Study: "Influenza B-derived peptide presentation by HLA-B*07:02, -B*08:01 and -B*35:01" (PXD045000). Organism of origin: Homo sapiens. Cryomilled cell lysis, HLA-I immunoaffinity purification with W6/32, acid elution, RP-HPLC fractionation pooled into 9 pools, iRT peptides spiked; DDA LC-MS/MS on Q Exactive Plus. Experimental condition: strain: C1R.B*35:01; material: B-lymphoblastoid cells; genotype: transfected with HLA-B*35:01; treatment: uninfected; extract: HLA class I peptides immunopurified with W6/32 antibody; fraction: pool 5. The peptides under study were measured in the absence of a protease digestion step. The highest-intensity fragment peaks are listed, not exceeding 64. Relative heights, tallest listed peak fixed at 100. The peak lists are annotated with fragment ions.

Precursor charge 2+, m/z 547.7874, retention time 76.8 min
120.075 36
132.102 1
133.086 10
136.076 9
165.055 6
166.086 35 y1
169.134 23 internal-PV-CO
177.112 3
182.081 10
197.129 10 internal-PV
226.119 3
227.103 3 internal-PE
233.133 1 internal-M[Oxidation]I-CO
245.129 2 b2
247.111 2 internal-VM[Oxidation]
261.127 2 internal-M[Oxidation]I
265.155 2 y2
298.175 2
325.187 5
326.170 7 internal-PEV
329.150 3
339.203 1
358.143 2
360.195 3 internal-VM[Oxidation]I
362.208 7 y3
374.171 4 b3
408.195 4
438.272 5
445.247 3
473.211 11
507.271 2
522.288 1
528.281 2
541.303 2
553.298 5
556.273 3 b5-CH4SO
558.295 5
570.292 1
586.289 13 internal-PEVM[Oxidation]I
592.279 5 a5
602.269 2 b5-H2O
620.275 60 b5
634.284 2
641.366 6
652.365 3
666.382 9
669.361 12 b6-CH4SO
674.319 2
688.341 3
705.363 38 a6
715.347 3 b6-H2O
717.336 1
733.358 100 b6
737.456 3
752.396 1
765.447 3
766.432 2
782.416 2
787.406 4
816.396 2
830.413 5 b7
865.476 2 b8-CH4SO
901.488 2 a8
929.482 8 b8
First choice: FPEVM[Oxidation]IPVF, probability 99%
PTMs: oxidation on M5; Elemental formula: C54H79N9O13S; Calculated monoisotopic mass: 1093.5518 Da; Explained intensity: 67%; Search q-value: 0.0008; Taxon: Homo sapiens; Measured neutral mass: 1093.560 Da